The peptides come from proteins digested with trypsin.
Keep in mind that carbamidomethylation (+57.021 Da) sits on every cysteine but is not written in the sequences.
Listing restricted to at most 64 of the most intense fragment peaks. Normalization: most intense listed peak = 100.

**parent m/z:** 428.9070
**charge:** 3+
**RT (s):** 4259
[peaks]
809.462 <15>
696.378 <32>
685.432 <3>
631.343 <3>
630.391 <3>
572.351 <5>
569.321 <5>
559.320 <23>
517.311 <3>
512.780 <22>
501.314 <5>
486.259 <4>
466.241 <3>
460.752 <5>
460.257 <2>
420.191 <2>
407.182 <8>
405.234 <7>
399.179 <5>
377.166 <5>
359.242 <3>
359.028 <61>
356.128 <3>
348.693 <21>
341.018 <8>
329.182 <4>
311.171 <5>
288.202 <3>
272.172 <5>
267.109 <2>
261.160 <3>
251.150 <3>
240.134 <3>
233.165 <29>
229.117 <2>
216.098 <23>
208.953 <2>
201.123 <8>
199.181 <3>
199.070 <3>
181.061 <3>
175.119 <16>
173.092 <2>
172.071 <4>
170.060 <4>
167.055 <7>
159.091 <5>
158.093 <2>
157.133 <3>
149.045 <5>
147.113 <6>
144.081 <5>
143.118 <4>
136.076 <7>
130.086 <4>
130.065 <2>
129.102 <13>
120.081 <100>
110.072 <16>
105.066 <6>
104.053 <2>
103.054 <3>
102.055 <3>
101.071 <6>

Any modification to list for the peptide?
None.

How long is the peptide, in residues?
Number of residues: 11.

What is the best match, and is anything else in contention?
FLSQIHEAALR
Reliability: confident, 99%

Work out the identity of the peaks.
[(175.119, "y1 +R"), (288.202, "y2 +L"), (359.242, "y3 +A"), (559.320, "y5 +EA"), (696.378, "y6 +H"), (348.693, "y6++"), (809.462, "y7 +I"), (405.234, "y7++"), (512.780, "y9++ +SQ"), (569.321, "y10++ +L"), (261.160, "b2 +FL"), (158.093, "y1-NH3"), (460.257, "y8-H2O++"), (460.752, "y8-NH3++"), (233.165, "a2"), (201.123, "int. LS"), (216.098, "int. SQ"), (251.150, "int. IH"), (267.109, "int. HE"), (311.171, "int. LSQ-H2O"), (329.182, "int. LSQ"), (466.241, "int. SQIH"), (101.071, "Imm-Q"), (102.055, "Imm-E"), (110.072, "Imm-H"), (120.081, "Imm-F")]

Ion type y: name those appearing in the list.
y1, y2, y3, y5, y6, y7, y9 and y10.